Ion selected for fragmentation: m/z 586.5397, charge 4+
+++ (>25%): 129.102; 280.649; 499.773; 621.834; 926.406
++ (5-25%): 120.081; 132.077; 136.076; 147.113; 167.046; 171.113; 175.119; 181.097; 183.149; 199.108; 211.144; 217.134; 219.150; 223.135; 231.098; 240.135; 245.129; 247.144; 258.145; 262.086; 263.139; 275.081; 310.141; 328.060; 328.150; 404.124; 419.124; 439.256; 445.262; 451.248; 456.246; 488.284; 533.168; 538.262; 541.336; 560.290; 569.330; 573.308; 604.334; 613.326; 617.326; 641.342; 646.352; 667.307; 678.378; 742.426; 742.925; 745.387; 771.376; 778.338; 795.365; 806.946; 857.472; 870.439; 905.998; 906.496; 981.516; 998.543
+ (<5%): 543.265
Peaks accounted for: {"y1 +R": 175.119, "y3 +RN": 445.262, "y3(2+)": 223.135, "y4 +D": 560.290, "y4(2+)": 280.649, "y7(2+) +IID": 451.248, "y8 +P": 998.543, "y8(2+)": 499.773, "y9(2+) +F": 573.308, "y10(2+) +P": 621.834, "y11(2+) +L": 678.378, "y12(2+) +K": 742.426, "y13(2+) +E": 806.946, "y14(2+) +T": 857.472, "y15(2+) +P": 905.998, "y15(3+)": 604.334, "b2 +NC[+57.0215]": 275.081, "b3 +E": 404.124, "b4 +E": 533.168, "y4-NH3": 543.265, "y6-NH3": 771.376, "y8-NH3": 981.516, "y10-NH3(2+)": 613.326, "int. PT-CO": 171.113, "int. PT-H2O": 181.097, "int. LP-CO": 183.149, "int. PT": 199.108, "int. LP": 211.144, "int. PF-CO": 217.134, "int. TE": 231.098, "int. EK-H2O": 240.135, "int. PF": 245.129, "int. EK": 258.145, "int. EPT-H2O": 310.141, "int. EPT": 328.150, "int. C[+57.0215]EE": 419.124, "int. PIID": 439.256, "int. PTEK": 456.246, "int. PTEKL": 569.330, "immonium F": 120.081, "y12(2+) isotope": 742.925, "y15(2+) isotope": 906.496}
Sequence: NC[+57.0215]EEPTEKLPFPIIDDRNR - firm
Modifications: carbamidomethylation on C2; Mass error: -1.2 ppm; Share of listed intensity explained: 68%; From protein: Peroxiredoxin-6 (PRDX6, P30041); Protein positions: 90-108

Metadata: Species sampled: Homo sapiens. Sample conditions: clinical group: histologically normal; time: fetal; material: liver; extract: basic reversed-phase peptide fractionation; method: basic reversed-phase fractionation, LTQ Orbitrap Elite; fraction: 08. The fragmentation method was HCD.